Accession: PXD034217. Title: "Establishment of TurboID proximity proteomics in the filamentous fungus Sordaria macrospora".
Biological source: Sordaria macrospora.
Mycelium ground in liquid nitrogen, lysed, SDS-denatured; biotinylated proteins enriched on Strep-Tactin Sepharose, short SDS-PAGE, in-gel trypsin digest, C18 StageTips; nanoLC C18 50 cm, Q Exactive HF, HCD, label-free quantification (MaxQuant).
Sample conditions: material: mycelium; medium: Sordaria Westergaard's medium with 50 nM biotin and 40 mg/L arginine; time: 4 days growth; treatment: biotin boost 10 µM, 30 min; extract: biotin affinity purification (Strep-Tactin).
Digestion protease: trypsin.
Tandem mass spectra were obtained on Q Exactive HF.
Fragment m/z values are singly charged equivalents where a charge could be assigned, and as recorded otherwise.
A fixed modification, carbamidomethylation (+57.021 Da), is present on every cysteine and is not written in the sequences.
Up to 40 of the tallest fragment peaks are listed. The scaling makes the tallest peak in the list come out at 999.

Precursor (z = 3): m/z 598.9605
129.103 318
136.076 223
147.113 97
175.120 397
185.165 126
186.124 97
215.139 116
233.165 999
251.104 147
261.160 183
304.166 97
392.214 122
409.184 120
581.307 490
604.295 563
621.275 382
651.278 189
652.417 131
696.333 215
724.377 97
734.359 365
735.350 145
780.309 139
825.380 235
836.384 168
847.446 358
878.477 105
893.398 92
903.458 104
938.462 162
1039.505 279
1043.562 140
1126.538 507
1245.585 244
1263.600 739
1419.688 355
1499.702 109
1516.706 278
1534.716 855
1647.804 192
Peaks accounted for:
y1 +R	175.12
y4 +YKD	581.31
y5 +D	696.33
y6 +E	825.38
y7 +L	938.46
y8 +T	1039.51
y9 +S	1126.54
y10 +H	1263.60
y12 +GV	1419.69
y13 +D	1534.72
y14 +I	1647.80
b2 +FI	261.16
y10-H2O	1245.59
y13-H2O	1516.71
a2	233.17
internal-TL	215.14
internal-DGVH	409.18
Y immonium	136.08
Candidate sequences:
1) FIDGVHSTLEDYKDR (confident)
PTMs: none | Elemental formula: C79H119N21O27 | Monoisotopic mass: 1793.8584 Da | Mass error: +0.7 ppm | Bonds covered: 11 of 14 | Organism: Sordaria macrospora | Measured neutral mass: 1793.860 Da | Order not fixed by the main ion series: G4-V5, Y12-D14